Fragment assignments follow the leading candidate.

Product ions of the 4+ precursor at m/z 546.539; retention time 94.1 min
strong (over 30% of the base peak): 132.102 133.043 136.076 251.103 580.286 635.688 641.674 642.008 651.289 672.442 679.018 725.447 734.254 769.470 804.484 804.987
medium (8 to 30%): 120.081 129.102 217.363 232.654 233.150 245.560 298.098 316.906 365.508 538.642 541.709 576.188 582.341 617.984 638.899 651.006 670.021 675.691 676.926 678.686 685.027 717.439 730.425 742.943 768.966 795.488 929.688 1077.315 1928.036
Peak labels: y1 (132.102); y2 (233.150); y6 (672.442); y12++ (676.926); y13++ (725.447); y14++ (768.966); y15++ (804.484); y16+++ (582.341); y17+++ (635.688); b4 (576.188); b6 (734.254); b11++ (651.289); b15+++ (580.286); b16+++ (617.984); b17+++ (651.006); y15-H2O++ (795.488); a2 (251.103); int C[Carbamidomethyl]H (298.098); immonium C(cam) (133.043); immonium Y (136.076); y14++ isotope (769.470); y15++ isotope (804.987)
ID: DYC[Carbamidomethyl]HASPSIRNPLARIVTL - 0.99
Modifications: carbamidomethylation on C3
Chemical formula: C95H155N29O28S
Monoisotopic mass: 2182.1317 Da
Bonds covered: 12 of 18
Organism: Trichoplusia ni
Precursor neutral mass: 2182.127 Da
Residues whose order the peaks leave open: D1-Y2, S8-N11, P12-L13, A14-R15

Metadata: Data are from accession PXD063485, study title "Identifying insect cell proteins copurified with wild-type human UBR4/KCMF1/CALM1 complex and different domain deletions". Species of origin: Trichoplusia ni. Experimental condition: strain: High Five cells; material: purified recombinant human UBR4/KCMF1/CALM1 complex with copurified insect proteins; extract: HisTrap affinity and size-exclusion purification. Cleavage enzyme: Asp-N. Spectra were acquired by HCD fragmentation; the instrument was Orbitrap Exploris 480.